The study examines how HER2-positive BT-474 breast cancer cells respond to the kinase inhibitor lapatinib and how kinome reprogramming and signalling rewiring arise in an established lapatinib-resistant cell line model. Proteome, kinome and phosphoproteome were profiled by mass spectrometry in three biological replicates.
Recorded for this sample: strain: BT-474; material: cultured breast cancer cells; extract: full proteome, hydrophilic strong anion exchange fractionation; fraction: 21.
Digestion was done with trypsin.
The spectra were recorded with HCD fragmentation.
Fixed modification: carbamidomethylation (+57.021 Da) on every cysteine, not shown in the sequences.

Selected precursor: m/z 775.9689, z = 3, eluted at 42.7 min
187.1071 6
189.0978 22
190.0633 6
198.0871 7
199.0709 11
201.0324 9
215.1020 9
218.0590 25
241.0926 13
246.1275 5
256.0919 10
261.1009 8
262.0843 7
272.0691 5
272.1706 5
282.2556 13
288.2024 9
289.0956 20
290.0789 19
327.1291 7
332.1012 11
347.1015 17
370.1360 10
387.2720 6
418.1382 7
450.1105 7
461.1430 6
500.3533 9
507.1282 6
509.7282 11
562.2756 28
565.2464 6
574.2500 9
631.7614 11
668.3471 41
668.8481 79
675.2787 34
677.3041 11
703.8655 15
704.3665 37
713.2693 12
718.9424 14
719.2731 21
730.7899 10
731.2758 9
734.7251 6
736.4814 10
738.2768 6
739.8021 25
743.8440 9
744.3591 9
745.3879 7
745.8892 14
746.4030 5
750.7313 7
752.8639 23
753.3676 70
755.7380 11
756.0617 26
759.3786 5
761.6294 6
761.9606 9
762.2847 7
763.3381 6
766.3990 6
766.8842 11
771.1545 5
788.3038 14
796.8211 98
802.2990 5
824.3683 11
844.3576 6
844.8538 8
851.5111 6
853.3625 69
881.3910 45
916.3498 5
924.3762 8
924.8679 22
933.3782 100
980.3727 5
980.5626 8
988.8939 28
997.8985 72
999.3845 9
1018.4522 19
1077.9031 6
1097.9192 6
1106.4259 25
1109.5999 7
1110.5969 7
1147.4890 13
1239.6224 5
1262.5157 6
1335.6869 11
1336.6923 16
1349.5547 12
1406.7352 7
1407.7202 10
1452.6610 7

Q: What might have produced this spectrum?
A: [Carbamyl]-AGCECLNESDEHGFDNCLR
Confidence in the match: high, 99%

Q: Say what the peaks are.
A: 190.0633 -> internal-GC-CO | 218.0590 -> internal-GC | 262.0843 -> internal-CE-CO | 272.0691 -> internal-CE-H2O | 288.2024 -> y2 | 290.0789 -> internal-CE | 332.1012 -> b3 | 347.1015 -> internal-GCE | 450.1105 -> internal-CEC | 461.1430 -> b4 | 507.1282 -> internal-GCEC | 509.7282 -> y8 2+ | 562.2756 -> y4 | 565.2464 -> y9-H2O 2+ | 574.2500 -> y9 2+ | 631.7614 -> y10 2+ | 675.2787 -> y11 2+ | 677.3041 -> y5 | 718.9424 -> y17 3+ | 719.2731 -> y17 3+ M+1 | 730.7899 -> y12-H2O 2+ | 739.8021 -> y12 2+ | 788.3038 -> y13-NH3 2+ | 796.8211 -> y13 2+ | 824.3683 -> y6 | 844.3576 -> y14-H2O 2+ | 844.8538 -> y14-NH3 2+ | 853.3625 -> y14 2+ | 881.3910 -> y7 | 924.3762 -> y15-H2O 2+ | 924.8679 -> y15-NH3 2+ | 933.3782 -> y15 2+ | 988.8939 -> y16-H2O 2+ | 997.8985 -> y16 2+ | 1018.4522 -> y8 | 1097.9192 -> y18-NH3 2+ | 1106.4259 -> y18 2+ | 1147.4890 -> y9 | 1262.5157 -> y10 | 1349.5547 -> y11